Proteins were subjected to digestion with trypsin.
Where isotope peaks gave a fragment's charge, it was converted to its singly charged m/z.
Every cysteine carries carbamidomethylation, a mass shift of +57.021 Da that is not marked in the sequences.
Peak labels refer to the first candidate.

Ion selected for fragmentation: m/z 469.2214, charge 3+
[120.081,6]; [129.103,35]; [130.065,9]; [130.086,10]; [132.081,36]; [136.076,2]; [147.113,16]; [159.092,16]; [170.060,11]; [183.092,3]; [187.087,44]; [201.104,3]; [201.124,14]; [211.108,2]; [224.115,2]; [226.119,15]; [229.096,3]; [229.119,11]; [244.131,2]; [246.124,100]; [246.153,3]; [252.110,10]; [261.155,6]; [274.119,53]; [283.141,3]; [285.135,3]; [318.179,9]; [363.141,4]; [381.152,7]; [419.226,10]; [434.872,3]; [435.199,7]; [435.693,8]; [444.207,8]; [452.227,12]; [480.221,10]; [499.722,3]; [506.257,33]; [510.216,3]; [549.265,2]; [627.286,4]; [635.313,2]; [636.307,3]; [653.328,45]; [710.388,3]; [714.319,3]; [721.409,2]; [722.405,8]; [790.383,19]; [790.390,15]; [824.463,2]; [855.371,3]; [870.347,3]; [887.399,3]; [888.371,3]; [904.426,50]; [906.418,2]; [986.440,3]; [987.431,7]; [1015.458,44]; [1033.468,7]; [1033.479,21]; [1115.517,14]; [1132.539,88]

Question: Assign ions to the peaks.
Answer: F immonium at 120.08, y1-H2O at 129.10, y1-NH3 at 130.09, y1 at 147.11, W immonium at 159.09, int(VE-CO) at 201.12, int(VE-H2O) at 211.11, int(NH-CO) at 224.12, int(VE) at 229.12, y2-NH3 at 244.13, a2 at 246.12, int(NH) at 252.11, y2 at 261.16, b2 at 274.12, int(HF) at 285.14, y3 at 318.18, int(ENH-H2O) at 363.14, int(ENH) at 381.15, y4 at 419.23, y8-NH3++ at 444.21, int(VENH) at 480.22, y5 at 506.26, y6-H2O at 635.31, y6 at 653.33, y7 at 790.38, y8-NH3 at 887.40, y8 at 904.43, b8 at 987.43, y9-H2O at 1015.46, y9 at 1033.47, y10-NH3 at 1115.52, y10 at 1132.54

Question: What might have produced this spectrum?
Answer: SWVENHFSTGNK (confidence 99%)

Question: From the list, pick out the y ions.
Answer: y1, y2, y3, y4, y5, y6, y7, y8, y9 and y10.

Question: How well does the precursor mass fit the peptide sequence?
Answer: The error is +0.1 ppm relative to the theoretical m/z of 469.2214.